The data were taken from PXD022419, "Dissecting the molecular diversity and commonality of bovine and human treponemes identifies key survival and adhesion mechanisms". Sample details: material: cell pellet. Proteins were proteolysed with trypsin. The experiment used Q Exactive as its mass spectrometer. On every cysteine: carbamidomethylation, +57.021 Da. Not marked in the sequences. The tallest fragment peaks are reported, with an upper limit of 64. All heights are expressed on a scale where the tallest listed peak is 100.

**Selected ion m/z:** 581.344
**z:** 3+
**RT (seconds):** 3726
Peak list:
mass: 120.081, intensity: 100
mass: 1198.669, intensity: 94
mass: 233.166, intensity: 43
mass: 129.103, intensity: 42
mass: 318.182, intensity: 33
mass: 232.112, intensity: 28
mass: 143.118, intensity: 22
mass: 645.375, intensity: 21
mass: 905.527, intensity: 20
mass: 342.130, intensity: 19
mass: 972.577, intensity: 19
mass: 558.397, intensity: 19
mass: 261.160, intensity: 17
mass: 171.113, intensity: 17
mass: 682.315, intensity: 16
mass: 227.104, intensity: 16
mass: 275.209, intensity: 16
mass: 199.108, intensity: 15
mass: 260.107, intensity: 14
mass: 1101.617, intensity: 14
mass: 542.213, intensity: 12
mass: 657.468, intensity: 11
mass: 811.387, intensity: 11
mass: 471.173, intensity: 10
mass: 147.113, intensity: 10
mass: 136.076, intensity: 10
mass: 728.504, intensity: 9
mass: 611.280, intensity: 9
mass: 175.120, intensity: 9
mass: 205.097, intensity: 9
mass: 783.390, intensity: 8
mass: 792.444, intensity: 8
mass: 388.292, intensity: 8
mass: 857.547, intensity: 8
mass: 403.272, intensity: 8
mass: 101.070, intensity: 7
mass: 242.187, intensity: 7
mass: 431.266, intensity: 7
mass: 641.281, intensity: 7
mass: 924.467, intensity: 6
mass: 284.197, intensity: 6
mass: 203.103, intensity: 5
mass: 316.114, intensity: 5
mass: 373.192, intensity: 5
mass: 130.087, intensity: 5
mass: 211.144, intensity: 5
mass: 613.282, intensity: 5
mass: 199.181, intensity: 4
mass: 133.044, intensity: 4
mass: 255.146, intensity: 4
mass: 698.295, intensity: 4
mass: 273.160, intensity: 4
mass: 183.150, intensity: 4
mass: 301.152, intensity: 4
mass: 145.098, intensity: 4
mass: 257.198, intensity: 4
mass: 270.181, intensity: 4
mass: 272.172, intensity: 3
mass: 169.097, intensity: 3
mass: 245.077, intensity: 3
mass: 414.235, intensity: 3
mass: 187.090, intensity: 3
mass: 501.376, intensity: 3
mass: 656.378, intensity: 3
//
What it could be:
1) IFGILPEDEAVGLIKK (prob. 99%)
Modifications: none
Elemental formula: C82H136N18O23
Share of listed intensity explained: 74%
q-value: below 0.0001
Marked peaks: 147.113: y1 | 275.209: y2 | 388.292: y3 | 501.376: y4 | 558.397: y5 | 657.468: y6 | 728.504: y7 | 857.547: y8 | 972.577: y9 | 1101.617: y10 | 1198.669: y11 | 656.378: y12^2 | 261.160: b2 | 318.182: b3 | 431.266: b4 | 129.103: y1-H2O | 130.087: y1-NH3 | 257.198: y2-H2O | 233.166: a2 | 403.272: a4 | 143.118: int GI-CO | 171.113: int GI | 183.150: int LP-CO | 199.108: int PE-CO | 205.097: int FG | 211.144: int LP | 227.104: int PE | 242.187: int IK | 245.077: int ED | 270.181: int VGL | 284.197: int GIL | 316.114: int DEA | 342.130: int PED | 471.173: int PEDE | 542.213: int PEDEA | 641.281: int PEDEAV | 120.081: imm. F